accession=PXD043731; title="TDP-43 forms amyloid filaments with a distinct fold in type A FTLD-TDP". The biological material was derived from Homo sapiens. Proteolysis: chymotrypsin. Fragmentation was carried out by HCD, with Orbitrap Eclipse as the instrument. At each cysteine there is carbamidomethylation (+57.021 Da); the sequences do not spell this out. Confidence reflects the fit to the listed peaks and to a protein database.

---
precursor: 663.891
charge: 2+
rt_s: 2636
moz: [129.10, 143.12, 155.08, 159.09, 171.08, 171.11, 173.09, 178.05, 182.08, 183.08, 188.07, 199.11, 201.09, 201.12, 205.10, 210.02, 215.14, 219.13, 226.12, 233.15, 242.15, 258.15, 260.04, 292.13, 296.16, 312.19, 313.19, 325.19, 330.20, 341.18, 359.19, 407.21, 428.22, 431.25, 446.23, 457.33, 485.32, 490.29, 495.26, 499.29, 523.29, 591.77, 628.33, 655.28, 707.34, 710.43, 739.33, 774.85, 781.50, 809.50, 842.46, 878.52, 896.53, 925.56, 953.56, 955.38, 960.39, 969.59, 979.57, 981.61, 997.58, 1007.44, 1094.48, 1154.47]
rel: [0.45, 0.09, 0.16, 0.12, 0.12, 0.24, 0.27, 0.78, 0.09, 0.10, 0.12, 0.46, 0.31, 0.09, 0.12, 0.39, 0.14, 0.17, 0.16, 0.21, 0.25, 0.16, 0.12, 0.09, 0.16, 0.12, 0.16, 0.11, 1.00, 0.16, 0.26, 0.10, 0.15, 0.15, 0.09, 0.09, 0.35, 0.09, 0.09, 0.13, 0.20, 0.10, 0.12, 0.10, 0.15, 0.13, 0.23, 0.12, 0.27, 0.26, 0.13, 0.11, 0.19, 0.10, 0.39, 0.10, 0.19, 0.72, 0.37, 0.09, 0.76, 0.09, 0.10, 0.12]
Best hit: TRKVPQVSTPTL
Confidence in the match: 99%
Modifications: none | Formula: C58H103N17O18 | Calculated monoisotopic mass: 1325.7667 Da | Intensity explained: 39% | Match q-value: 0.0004 | Source protein: Albumin (ALB, P02769) | Protein's organism: Bos taurus | Precursor neutral mass: 1325.767 Da | Order taken from the database: T1-V4, P5-Q6, T11-L12
Annotated peaks:
* 233.15 = y2
* 330.20 = y3
* 431.25 = y4
* 842.46 = y8
* 485.32 = b4
* 710.43 = b6
* 809.50 = b7
* 896.53 = b8
* 997.58 = b9
* 499.29 = b9^2
* 215.14 = y2-H2O
* 312.19 = y3-H2O
* 878.52 = b8-H2O
* 979.57 = b9-H2O
* 490.29 = b9-H2O^2
* 457.33 = a4
* 781.50 = a7
* 969.59 = a9
* 325.19 = internal VPQ